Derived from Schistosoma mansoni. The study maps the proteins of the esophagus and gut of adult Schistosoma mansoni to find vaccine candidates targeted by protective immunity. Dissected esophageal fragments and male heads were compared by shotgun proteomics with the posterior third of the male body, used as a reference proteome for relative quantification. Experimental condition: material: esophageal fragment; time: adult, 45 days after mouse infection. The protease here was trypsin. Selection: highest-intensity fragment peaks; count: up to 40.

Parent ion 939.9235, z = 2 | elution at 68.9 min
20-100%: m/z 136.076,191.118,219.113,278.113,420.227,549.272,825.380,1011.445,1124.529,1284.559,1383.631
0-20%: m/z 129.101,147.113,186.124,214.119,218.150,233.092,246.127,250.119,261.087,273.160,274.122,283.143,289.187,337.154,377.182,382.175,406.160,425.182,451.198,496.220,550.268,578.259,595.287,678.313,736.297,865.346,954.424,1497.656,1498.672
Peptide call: AFYNVC(cam)LGEFEEMAAK (confidence 0.99)
Mass error: -0.2 ppm; Bond coverage: 14 of 15; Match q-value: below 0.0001
Peak labels:
129.101	y1-H2O
136.076	Imm-Y
147.113	y1
186.124	internal NV-CO
191.118	a2
214.119	internal NV
218.150	y2
219.113	b2
246.127	internal C(cam)L-CO
250.119	internal YN-CO
274.122	internal C(cam)L
278.113	internal YN
289.187	y3
377.182	internal YNV
382.175	b3
406.160	internal EFE
420.227	y4
425.182	internal FYN
496.220	b4
549.272	y5
578.259	b5-NH3
595.287	b5
678.313	y6
825.380	y7
954.424	y8
1011.445	y9
1124.529	y10
1284.559	y11
1383.631	y12